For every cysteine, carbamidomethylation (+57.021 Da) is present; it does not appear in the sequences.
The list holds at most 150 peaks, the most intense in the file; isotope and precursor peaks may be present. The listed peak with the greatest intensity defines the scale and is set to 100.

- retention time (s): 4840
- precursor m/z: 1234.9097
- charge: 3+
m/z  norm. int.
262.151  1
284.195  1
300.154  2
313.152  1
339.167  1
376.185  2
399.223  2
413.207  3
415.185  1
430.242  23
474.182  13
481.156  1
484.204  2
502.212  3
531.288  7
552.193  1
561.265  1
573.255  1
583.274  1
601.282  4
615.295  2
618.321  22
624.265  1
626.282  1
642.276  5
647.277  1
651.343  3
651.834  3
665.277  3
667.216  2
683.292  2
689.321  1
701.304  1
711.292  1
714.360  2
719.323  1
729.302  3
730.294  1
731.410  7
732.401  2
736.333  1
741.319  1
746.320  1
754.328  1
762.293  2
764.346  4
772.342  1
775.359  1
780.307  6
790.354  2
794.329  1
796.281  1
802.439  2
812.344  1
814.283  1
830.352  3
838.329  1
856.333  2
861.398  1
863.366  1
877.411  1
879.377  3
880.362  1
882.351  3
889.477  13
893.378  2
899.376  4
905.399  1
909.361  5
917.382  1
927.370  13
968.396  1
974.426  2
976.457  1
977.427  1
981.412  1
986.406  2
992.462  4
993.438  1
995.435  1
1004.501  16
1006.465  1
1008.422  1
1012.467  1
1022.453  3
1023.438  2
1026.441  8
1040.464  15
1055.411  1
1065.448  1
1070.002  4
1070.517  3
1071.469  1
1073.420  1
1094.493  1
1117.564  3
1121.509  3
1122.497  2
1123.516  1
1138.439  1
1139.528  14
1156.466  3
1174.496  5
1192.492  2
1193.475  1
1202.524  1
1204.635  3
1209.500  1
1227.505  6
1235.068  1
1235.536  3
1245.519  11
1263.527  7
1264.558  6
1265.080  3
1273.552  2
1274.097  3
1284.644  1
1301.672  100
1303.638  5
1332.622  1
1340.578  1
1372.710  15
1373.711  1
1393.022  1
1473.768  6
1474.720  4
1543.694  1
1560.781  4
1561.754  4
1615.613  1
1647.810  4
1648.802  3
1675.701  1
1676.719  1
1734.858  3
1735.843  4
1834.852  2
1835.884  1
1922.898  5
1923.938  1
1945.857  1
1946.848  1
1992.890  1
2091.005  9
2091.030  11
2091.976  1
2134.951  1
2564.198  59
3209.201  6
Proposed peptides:
* LFDYSDDALVPSSSDPASTSSSTAPSIDSAISTPASR 0.99
Theoretical neutral mass: 3701.7068 Da; Precursor error: +0.1 ppm; Matched intensity: 65%; Backbone bonds with an ion: 26 of 36; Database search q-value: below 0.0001; Protein: FAM50A/XAP5 C-terminal domain-containing protein (SMACR_09440, A0A8S8ZBQ0); Location: 352-388; Taxon: Sordaria macrospora; Precursor neutral mass: 3701.707 Da; Order taken from the database: L1-D3, Y4-S5, P11-D15, P16-A17, P34-A35, S36-R37
Peak identities: y13 (1301.67), y27 (2564.20), y4 (430.24), y6 (618.32), y10 (1004.50), y14 (1372.71), b9 (1040.46), b10 (1139.53), y9 (889.48), b8 (927.37), internal PSSSD (474.18), y22 (2091.03), y5 (531.29), y7 (731.41), y15 (1473.77), b8-H2O (909.36), y20 (1922.90), y16 (1560.78), a8 (899.38), y17 (1647.81), y6-NH3 (601.28), y27-NH3++ (1274.10), y18 (1734.86), b10-H2O (1121.51), b9-H2O (1022.45), y12 (1204.64), y13++ (651.34), y17 M+1 (1648.80), y11 (1117.56), y4-NH3 (413.21), internal DAL (300.15), b3 (376.19), y8 (802.44), internal DALV (399.22), b7 (856.33), y19 (1835.88), b7-H2O (838.33), y2 (262.15), b6 (741.32), y13-NH3 (1284.64), internal DYSD (481.16), internal DDAL (415.19), y14 M+1 (1373.71), a9 (1012.47), internal ALV (284.20), b5 (626.28)

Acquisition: The sample under study is from Sordaria macrospora. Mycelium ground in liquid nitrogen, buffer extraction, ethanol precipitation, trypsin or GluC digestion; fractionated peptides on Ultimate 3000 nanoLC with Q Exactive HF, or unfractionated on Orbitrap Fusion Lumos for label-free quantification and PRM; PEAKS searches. Conditions of this sample: strain: R19027 (wild type); genotype: wild type; genome: PRJNA391581; material: mycelium; time: 7 days; medium: BMM liquid medium; method: trypsin digestion, pH 8. The protease used was trypsin.